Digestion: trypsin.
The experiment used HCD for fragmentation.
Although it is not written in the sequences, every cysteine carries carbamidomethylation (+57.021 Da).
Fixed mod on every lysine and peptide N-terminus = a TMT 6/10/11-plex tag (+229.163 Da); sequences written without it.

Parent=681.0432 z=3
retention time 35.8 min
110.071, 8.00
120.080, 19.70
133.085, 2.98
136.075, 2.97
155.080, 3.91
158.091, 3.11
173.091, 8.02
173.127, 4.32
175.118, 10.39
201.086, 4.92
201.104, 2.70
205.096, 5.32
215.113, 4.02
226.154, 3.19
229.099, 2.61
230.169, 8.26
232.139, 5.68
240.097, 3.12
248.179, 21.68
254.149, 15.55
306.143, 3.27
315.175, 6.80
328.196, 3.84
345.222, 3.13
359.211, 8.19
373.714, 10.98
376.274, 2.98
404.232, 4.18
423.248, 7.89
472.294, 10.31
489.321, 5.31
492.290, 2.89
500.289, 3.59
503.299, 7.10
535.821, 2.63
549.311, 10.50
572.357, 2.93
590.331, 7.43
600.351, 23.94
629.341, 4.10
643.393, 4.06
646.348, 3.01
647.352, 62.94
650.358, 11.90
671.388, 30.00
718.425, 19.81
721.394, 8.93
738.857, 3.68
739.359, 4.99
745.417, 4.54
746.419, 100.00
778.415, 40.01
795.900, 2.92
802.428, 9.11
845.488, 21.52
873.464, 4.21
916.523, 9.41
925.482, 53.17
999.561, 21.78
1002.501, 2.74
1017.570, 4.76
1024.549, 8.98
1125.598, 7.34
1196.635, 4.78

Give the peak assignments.
175.12 y1 +R, 232.14 y2 +G, 345.22 y3 +L, 492.29 y4 +F, 549.31 y5 +G, 650.36 y6 +T, 721.39 y7 +A, 778.42 y8 +G, 925.48 y9 +F, 1024.55 y10 +V, 1125.60 y11 +T, 1196.64 y12 +A, 404.23 b2 +SS, 503.30 b3 +V, 590.33 b4 +S, 647.35 b5 +G, 746.42 b6 +V, 845.49 b7 +V, 916.52 b8 +A, 1017.57 b9 +T, 158.09 y1-NH3, 215.11 y2-NH3, 328.20 y3-NH3, 629.34 b5-H2O, 999.56 b9-H2O, 718.43 a6, 155.08 int. AT-H2O, 173.09 int. AT, 205.10 int. FG, 306.14 int. TGF, 120.08 imm F, 230.17 cleaved tag

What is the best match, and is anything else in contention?
SSVSGVVATVFGATGFLGR
Estimated probability: 99%
Other possibilities: none

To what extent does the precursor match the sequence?
-6.3 ppm, based on a calculated m/z of 681.0475.

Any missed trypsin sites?
None present.